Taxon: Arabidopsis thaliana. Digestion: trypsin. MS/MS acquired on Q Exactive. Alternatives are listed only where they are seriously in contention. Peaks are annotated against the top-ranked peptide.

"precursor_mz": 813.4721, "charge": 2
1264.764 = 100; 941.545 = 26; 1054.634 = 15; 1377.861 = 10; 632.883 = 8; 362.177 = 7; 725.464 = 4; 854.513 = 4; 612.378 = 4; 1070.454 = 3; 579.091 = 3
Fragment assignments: 362.177: b3, 612.378: y6, 632.883: y12(2+), 725.464: y7, 854.513: y8, 941.545: y9, 1054.634: y10, 1264.764: y12, 1377.861: y13
Top hit: TM(ox)LPLLSELGGIIPR
Confidence: very high, 99%
Modifications: oxidation on M2
Calculated mass: 1624.9222 Da
Precursor mass error: +4.6 ppm
Explained intensity: 97%
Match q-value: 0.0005
From protein: Phytyl ester synthase 1, chloroplastic (PES1, Q9ZVN2)